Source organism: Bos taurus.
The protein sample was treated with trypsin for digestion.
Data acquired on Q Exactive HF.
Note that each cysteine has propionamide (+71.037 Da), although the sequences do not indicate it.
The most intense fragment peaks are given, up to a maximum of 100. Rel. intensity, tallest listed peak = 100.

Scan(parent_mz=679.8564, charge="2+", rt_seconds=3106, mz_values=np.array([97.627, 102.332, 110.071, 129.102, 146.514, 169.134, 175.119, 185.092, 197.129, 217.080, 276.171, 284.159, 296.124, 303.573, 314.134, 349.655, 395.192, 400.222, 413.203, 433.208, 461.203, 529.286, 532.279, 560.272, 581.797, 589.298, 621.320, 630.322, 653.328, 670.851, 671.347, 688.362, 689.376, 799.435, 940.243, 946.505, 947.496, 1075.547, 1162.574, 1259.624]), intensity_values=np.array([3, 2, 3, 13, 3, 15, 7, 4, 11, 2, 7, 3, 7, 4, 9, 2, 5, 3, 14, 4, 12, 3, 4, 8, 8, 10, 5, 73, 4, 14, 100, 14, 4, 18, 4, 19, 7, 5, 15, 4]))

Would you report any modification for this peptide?
No reportable modification.

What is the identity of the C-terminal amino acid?
The residue is arginine (R).

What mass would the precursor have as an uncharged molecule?
1357.698 Da, i.e. (m/z − 1.00728) × 2.

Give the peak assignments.
175.119 y1 +R | 671.347 y6 | 799.435 y7 +K | 400.222 y7 2+ | 946.505 y8 +F | 1075.547 y9 +E | 1162.574 y10 +S | 581.797 y10 2+ | 1259.624 y11 +P | 630.322 y11 2+ | 197.129 b2 +VP | 284.159 b3 +S | 413.203 b4 +E | 560.272 b5 +F | 688.362 b6 +K | 653.328 y6-H2O | 621.320 y11-H2O 2+ | 395.192 b4-H2O | 169.134 a2 | 670.851 parent-H2O 2+ | 185.092 internal PS | 217.080 internal SE | 276.171 internal FK | 296.124 internal PSE-H2O | 314.134 internal PSE | 461.203 internal PSEF | 589.298 internal PSEFK

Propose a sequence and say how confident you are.
VPSEFKPTSPNR, probability 0.99

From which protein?
Electrogenic sodium bicarbonate cotransporter 1 (SLC4A4, Q9GL77), residues 755 to 766.

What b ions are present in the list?
b2, b3, b4, b5 and b6.

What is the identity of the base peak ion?
m/z 671.347, ion y6, the last 6 residues (PTSPNR), charge 1+.

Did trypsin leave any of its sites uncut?
None were missed.